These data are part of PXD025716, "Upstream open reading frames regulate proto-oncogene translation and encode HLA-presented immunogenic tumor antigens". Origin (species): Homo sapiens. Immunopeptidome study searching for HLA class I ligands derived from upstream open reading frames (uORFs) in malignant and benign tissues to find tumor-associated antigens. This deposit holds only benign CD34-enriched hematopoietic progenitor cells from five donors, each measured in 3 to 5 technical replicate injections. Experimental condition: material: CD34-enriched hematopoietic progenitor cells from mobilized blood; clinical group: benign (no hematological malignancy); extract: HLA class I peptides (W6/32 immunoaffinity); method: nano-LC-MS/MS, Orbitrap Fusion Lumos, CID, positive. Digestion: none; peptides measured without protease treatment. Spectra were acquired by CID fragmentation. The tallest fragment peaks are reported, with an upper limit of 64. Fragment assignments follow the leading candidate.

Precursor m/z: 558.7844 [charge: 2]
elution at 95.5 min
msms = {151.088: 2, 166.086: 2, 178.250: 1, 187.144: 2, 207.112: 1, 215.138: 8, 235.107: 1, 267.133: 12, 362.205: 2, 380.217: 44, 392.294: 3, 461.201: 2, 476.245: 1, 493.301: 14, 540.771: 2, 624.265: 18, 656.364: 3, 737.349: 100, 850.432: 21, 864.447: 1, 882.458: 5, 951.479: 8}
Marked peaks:
y(1): 166.09
y(2): 267.13
y(3): 380.22
y(4): 493.30
y(5): 656.36
y(7): 882.46
b(2): 235.11
b(4): 461.20
b(5): 624.27
b(6): 737.35
b(7): 850.43
b(8): 951.48
y(3)-H2O: 362.21
y(7)-H2O: 864.45
a(2): 207.11
IT-CO internal: 187.14
IT internal: 215.14
Top hit: AYPEYLITF, secure
PTMs: none
Calculated mass: 1115.5539 Da
Matched intensity: 97%
Cleavages seen: 6 of 8
Neutral mass: 1115.554 Da